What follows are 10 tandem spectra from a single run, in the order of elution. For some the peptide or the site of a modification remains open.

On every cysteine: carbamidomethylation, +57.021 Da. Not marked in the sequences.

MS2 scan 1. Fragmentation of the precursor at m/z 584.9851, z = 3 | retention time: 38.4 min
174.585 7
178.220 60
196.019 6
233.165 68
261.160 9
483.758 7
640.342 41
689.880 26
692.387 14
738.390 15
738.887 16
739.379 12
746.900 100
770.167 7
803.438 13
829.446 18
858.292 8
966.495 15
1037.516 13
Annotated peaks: {"a_2": 233.165, "b_2": 261.160, "y_6++": 483.758, "y_8++": 640.342, "y_9++": 689.880, "y_4": 692.387, "y_10-NH3++": 738.390, "y_10-NH3++ 13C": 738.887, "y_10++": 746.900, "y_11++": 803.438, "y_5": 829.446, "y_6": 966.495}
Putative IDs:
- FINVK(+114.04)AHHFQK(+114.04)R 0.90
Formula: C79H121N27O19
Monoisotopic mass: 1751.9332 Da
Bond coverage: 7 of 11
Observed mass: 1751.933 Da
Residues the ladder does not order: K5-A6, F9-R12

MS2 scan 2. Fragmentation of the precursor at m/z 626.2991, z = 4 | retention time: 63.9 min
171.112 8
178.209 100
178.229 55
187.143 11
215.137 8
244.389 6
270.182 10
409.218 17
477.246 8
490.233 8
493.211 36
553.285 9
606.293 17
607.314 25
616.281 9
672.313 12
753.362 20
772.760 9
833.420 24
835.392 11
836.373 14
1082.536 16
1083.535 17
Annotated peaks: {"b_4": 409.218, "SK(+114.04)F internal": 477.246, "y_4": 493.211, "y_5": 606.293, "b_6": 607.314, "y_6": 753.362, "b_8": 833.420, "y_13++": 835.392, "y_8": 1082.536, "y_8 13C": 1083.535}
Putative IDs:
- ASLHPTPEQCEAVSK(+114.04)FIGECK 0.90
Formula: C106H168N30O36S2
Monoisotopic mass: 2501.1679 Da
Bond coverage: 7 of 20
Observed mass: 2501.167 Da
Residues the ladder does not order: A1-H4, P5-T6, P7-E8, Q9-V13, S14-K15, G18-K21

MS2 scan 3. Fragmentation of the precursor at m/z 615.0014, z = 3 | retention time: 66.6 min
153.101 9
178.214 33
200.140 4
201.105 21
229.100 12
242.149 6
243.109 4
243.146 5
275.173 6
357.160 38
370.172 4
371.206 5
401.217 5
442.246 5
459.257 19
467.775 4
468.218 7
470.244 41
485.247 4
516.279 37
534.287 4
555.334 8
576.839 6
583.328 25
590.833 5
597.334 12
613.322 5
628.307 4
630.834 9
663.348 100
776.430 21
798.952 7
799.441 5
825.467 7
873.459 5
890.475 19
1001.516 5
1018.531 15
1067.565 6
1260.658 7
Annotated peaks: {"a_2": 201.105, "b_2": 229.100, "QL internal": 242.149, "QN internal": 243.109, "y_2": 275.173, "b_3": 357.160, "GPSQ internal": 370.172, "K(+114.04)Q internal": 371.206, "a_4": 442.246, "y_4": 459.257, "b_4": 470.244, "K(+114.04)QN internal": 485.247, "y_5": 516.279, "b_8++": 534.287, "a_5": 555.334, "b_5": 583.328, "b_9++": 590.833, "y_10++": 630.834, "y_6": 663.348, "y_7": 776.430, "y_13-H2O++": 798.952, "y_13-NH3++": 799.441, "b_6": 825.467, "y_8": 890.475, "y_9-NH3": 1001.516, "y_9": 1018.531, "b_8": 1067.565}
Putative IDs:
- PMQLIK(+114.04)QNIFGPSQK 0.99
Formula: C82H135N23O23S
Monoisotopic mass: 1841.9822 Da
Bond coverage: 11 of 14
Observed mass: 1841.982 Da
Residues the ladder does not order: P1-M2, P12-S13, Q14-K15

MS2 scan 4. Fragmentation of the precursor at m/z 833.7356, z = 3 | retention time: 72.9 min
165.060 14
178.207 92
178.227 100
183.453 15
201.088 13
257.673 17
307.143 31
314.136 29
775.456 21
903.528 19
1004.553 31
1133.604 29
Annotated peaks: {"y_2": 307.143, "b_3": 314.136, "y_5": 775.456, "y_7": 1004.553, "y_8": 1133.604}
Putative IDs:
- SPELQEEFGYNAETQK(+114.04)LLCK isolated at M+1 0.90
Formula: C108H168N28O38S
Monoisotopic mass: 2497.1795 Da
Bond coverage: 5 of 19
Observed mass: 2498.185 Da (M+1 peak)
Residues the ladder does not order: S1-E3, L4-A12, T14-Q15, K16-L18, C19-K20

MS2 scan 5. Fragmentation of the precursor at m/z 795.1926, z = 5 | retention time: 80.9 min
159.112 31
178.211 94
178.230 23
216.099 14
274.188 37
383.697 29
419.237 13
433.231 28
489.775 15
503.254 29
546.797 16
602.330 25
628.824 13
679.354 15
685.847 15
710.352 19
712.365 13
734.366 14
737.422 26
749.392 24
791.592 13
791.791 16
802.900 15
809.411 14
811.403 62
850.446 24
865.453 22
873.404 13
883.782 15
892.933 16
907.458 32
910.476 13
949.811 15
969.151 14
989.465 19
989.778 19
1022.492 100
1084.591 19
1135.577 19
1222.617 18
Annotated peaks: {"a_2": 159.112, "y_2": 274.188, "b_7++": 383.697, "b_8++": 433.231, "b_9++": 489.775, "y_4": 503.254, "b_10++": 546.797, "y_5": 602.330, "b_12++": 685.847, "b_13-H2O++": 712.365, "y_6": 749.392, "p-H2O^5": 791.592, "p-NH3^5": 791.791, "y_7": 850.446, "b_8": 865.453, "y_8": 907.458, "y_9": 1022.492, "y_10": 1135.577, "y_11": 1222.617}
Putative IDs:
- SVDKQHAVINYDASTDEHLVK(+114.04)DLGSLN(+0.98)GTFVNDVR 0.90
Formula: C170H267N49O61
Monoisotopic mass: 3970.9297 Da
Bond coverage: 14 of 34
Observed mass: 3970.927 Da
Residues the ladder does not order: S1-A7, Y11-D12, A13-G24, N32-D33, V34-R35

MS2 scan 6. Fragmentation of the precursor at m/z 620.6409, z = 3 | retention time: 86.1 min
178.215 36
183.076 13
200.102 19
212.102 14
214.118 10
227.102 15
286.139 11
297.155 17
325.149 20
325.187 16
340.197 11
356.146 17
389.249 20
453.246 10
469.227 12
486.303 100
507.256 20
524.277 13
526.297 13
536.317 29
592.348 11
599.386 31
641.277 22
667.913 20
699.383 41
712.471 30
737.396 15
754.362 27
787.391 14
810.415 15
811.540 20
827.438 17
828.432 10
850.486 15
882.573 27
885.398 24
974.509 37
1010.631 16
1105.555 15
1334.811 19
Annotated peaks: {"b_3": 286.139, "PEE internal": 356.146, "y_2": 389.249, "PEEL internal": 469.227, "y_3": 536.317, "b_6": 641.277, "y_4": 699.383, "b_7": 754.362, "y_11++": 787.391, "y_5-NH3": 810.415, "y_5": 827.438, "b_8": 885.398, "y_6": 974.509, "y_7": 1105.555}
Putative IDs:
- LGDPEELMFQYFK(+114.04)K isolated at M+1 0.98
Formula: C86H127N19O25S
Monoisotopic mass: 1857.8971 Da
Bond coverage: 8 of 13
Observed mass: 1858.901 Da (M+1 peak)
Residues the ladder does not order: L1-D3, P4-E6, K13-K14

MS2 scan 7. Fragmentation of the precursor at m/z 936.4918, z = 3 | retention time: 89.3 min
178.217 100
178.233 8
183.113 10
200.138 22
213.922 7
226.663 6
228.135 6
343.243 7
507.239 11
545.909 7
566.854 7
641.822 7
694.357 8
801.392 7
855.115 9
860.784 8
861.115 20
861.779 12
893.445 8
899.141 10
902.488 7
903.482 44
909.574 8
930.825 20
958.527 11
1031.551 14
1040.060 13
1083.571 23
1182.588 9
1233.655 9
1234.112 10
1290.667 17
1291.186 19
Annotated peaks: {"a_2": 200.138, "b_2": 228.135, "y_5": 507.239, "y_23+++": 860.784, "y_23+++ 13C": 861.115, "y_9": 903.482, "y_18++": 958.527, "y_19-NH3++": 1031.551, "y_19++": 1040.060, "y_20++": 1083.571, "y_23++": 1290.667}
Putative IDs:
- NLN(+0.98)GK(+114.04)SYSMIVNNLLKPISVEGSSK 0.90
Formula: C121H203N33O41S
Monoisotopic mass: 2806.4535 Da
Bond coverage: 6 of 24
Observed mass: 2806.454 Da
Residues the ladder does not order: N1-L2, N3-K5, S8-K16, P17-V20, E21-K25

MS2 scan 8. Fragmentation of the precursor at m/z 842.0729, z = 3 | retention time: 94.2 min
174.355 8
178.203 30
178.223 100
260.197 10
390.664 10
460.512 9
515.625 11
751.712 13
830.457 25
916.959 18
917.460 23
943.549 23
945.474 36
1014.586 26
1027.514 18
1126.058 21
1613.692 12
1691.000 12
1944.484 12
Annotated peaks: {"y_2": 260.197, "y_7": 830.457, "y_15++": 916.959, "y_15++ 13C": 917.460, "y_8": 943.549, "y_16++": 945.474, "y_9": 1014.586, "y_19++": 1126.058}
Putative IDs:
- GTDPTYGPN(+0.98)GCFK(+114.04)ALDDILNLK 0.90
Formula: C110H170N28O38S
Monoisotopic mass: 2523.1952 Da
Bond coverage: 7 of 21
Observed mass: 2523.197 Da
Residues the ladder does not order: G1-D3, P4-Y6, P8-K13, D16-N20, L21-K22

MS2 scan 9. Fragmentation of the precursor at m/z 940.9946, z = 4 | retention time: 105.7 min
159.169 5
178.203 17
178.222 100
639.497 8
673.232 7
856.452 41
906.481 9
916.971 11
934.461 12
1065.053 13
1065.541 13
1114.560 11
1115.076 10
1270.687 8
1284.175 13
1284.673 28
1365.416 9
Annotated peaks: {"y_14++": 856.452, "b_8": 934.461, "y_17++": 1065.053, "b_17-NH3++": 1065.541, "y_18++": 1114.560, "y_20++": 1284.175, "y_20++ 13C": 1284.673}
Putative IDs:
- VPQFSFLDIFPK(+114.04)VTCRPPK(+114.04)EVIDMELSALR 0.40
Observed mass: 3759.949 Da

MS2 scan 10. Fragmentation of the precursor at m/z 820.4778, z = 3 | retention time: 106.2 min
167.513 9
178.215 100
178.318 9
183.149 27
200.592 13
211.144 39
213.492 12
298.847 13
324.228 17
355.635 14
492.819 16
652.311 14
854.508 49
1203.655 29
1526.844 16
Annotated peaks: {"a_2": 183.149, "b_2": 211.144, "b_3": 324.228, "y_7": 854.508, "y_9": 1203.655}
Putative IDs:
- PLLPVGNK(+114.04)PLIWYPLNLLER 0.90
Formula: C118H187N29O28
Monoisotopic mass: 2458.4100 Da
Bond coverage: 4 of 19
Observed mass: 2458.412 Da
Residues the ladder does not order: P1-L2, P4-I11, W12-Y13, P14-R20

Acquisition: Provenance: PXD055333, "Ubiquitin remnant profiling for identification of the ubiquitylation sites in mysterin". The analysed material came from Homo sapiens. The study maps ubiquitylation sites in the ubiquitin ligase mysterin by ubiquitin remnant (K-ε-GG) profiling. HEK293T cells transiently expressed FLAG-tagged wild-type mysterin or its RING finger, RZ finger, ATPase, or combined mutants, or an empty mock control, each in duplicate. Conditions of this sample: strain: HEK293T; material: cells; genotype: mysterin wild type overexpression; extract: K-ε-GG ubiquitin remnant peptide enrichment. Enzyme used for proteolysis: trypsin. Instrument used: Orbitrap Fusion Lumos. Fragmentation used: HCD.